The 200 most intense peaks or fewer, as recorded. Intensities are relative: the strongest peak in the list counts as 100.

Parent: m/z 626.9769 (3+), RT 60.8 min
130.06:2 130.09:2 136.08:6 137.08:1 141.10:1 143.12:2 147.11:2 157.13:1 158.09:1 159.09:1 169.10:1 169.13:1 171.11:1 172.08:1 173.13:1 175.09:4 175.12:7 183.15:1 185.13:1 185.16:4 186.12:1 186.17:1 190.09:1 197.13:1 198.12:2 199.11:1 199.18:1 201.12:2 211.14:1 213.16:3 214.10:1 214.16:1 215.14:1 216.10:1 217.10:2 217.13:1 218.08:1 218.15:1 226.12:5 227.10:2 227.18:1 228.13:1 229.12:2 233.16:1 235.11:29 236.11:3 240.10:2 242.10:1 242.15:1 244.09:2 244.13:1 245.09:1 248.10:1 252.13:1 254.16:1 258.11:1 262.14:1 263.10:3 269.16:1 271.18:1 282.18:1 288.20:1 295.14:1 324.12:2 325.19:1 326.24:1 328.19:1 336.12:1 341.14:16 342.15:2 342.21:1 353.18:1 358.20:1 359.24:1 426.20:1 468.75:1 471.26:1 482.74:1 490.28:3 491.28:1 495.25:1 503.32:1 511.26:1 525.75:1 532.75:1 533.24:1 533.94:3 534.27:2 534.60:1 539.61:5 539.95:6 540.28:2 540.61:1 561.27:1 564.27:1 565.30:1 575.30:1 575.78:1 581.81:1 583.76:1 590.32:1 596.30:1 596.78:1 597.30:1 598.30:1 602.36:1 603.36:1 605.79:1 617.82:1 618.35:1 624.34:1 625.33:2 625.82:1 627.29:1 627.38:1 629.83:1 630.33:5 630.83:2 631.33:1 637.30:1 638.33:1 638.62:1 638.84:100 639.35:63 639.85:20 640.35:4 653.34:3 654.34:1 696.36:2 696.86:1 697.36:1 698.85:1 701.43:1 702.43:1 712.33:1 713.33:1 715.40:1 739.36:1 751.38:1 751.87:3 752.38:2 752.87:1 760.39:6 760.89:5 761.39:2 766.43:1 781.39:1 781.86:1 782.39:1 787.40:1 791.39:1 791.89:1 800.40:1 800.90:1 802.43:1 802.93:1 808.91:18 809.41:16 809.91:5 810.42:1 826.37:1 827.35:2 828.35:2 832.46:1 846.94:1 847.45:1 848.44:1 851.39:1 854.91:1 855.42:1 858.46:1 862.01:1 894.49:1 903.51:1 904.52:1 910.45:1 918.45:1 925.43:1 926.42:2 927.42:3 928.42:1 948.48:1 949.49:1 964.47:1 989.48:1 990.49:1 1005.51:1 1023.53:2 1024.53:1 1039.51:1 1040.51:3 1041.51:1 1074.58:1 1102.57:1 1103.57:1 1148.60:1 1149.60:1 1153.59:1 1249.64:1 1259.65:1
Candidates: {"DFPQDPREQLYMAIR": "99%"}
Modified residues: none
Molecular formula: C83H127N23O25S
Calculated mass: 1877.9094 Da
Precursor mass error: -0.3 ppm
Backbone bonds with an ion: 13 of 14
Measured neutral mass: 1877.909 Da
Order not fixed by the main ion series: D1-F2
Annotated peaks:
| m/z | ion |
|---|---|
| 638.84 | y10^2+ |
| 639.35 | y10^2+ 13C |
| 235.11 | a2 |
| 639.85 | y10^2+ 13C2 |
| 808.91 | y13^2+ |
| 341.14 | int(PQD) |
| 809.41 | y13^2+ 13C |
| 175.12 | y1 |
| 760.39 | y12^2+ |
| 136.08 | Imm-Y |
| 539.95 | y13^3+ 13C |
| 809.91 | y13^2+ 13C2 |
| 226.12 | int(PQ) |
| 539.61 | y13^3+ |
| 630.33 | y10-17^2+ |
| 760.89 | y12^2+ 13C |
| 640.35 | y10^2+ 13C3 |
| 236.11 | a2 13C |
| 653.34 | y5 |
| 263.10 | b2 |
| 751.87 | y12-17^2+ |
| 490.28 | y4 |
| 1023.53 | y8 |
| 342.15 | int(PQD) 13C |
| 540.28 | y13^3+ 13C2 |
| 630.83 | y10-17^2+ 13C |
| 198.12 | int(PQ-28) |
| 761.39 | y12^2+ 13C2 |
| 244.09 | int(QD) |
| 696.36 | y11^2+ |
| 240.10 | int(EQ-18) |
| 752.38 | y12-17^2+ 13C |
| 359.24 | y3 |
| 271.18 | y2-17 |
| 810.42 | y13^2+ 13C3 |
| 1024.53 | y8 13C |
| 254.16 | int(PR) |
| 158.09 | y1-17 |
| 696.86 | y11^2+ 13C |
| 894.49 | y7 |
| 751.38 | y12-18^2+ |
| 631.33 | y10-17^2+ 13C2 |
| 766.43 | y6 |
| 288.20 | y2 |
| 800.40 | y13-17^2+ |
| 624.34 | int(PREQL) |
| 654.34 | y5 13C |
| 157.13 | int(AI-28) |
| 185.13 | int(AI) |
| 258.11 | int(EQ) |
| 800.90 | y13-17^2+ 13C |
| 697.36 | y11^2+ 13C2 |
| 590.32 | y9^2+ |
| 342.21 | y3-17 |
| 1259.65 | y10-17 |
| 491.28 | y4 13C |
| 511.26 | int(PREQ) |
| 540.61 | y13^3+ 13C3 |
| 137.08 | Imm-Y 13C |
| 581.81 | y9-17^2+ |
| 752.87 | y12-17^2+ 13C2 |
| 1005.51 | y8-18 |
| 216.10 | int(QD-28) |
| 242.15 | int(QL) |

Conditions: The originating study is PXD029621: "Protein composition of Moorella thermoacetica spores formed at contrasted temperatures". The sample was obtained from Moorella thermoacetica ATCC 39073. Conditions of this sample: strain: ATCC 39073; material: spores; treatment: sporulation at 55 °C; medium: meat liver agar; extract: total spore protein extract. Proteins were cut into peptides with trypsin. Which instrument and fragmentation? Exactive Plus and HCD.